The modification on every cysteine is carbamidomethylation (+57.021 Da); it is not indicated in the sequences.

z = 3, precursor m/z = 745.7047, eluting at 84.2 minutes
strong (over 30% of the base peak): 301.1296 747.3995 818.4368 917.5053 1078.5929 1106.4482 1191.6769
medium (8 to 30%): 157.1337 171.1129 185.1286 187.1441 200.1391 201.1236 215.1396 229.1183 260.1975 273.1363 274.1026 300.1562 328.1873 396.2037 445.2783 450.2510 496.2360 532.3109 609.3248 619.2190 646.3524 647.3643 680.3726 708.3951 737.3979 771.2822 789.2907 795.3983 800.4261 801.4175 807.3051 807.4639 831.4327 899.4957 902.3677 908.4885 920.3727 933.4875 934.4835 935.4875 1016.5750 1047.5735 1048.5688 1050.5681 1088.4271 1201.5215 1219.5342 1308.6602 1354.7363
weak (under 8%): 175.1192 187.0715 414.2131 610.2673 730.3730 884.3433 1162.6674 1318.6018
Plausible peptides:
#1 SGETEDSTIADLVVATNSGQIK (very high)
Elemental formula: C92H155N25O39
Calculated monoisotopic mass: 2234.0914 Da
Precursor mass error: +0.4 ppm
Intensity explained: 59%
Cleavages seen: 12 of 21
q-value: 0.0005
Protein match: Enolase (eno, A0A3G8M187)
Precursor neutral mass: 2234.092 Da
Order not fixed by the main ion series: S1-E3, T4-D6, S7-T8, I9-D11, G19-Q20, I21-K22
Assigned peaks:
y2+ 260.1975
y4+ 445.2783
y5+ 532.3109
y6+ 646.3524
y7+ 747.3995
y8+ 818.4368
y9+ 917.5053
y10+ 1016.5750
b3+ 274.1026
b6+ 619.2190
b8+ 807.3051
b11+ 1106.4482
b12+ 1219.5342
b13+ 1318.6018
y7-NH3+ 730.3730
y8-H2O+ 800.4261
y8-NH3+ 801.4175
y9-H2O+ 899.4957
y9-H2O++ 450.2510
b8-H2O+ 789.2907
b9-H2O+ 902.3677
b12-H2O+ 1201.5215
int. IA-CO 157.1337
int. VA 171.1129
int. IA 185.1286
int. GE 187.0715
int. TI-CO 187.1441
int. DL-CO 201.1236
int. TI 215.1396
int. DL 229.1183
int. IAD 300.1562
int. DLV 328.1873

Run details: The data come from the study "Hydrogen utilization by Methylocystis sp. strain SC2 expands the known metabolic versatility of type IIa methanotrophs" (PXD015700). The sample was sourced from Methylocystis hydrogenophila. The protease here was trypsin. Which instrument? Q Exactive.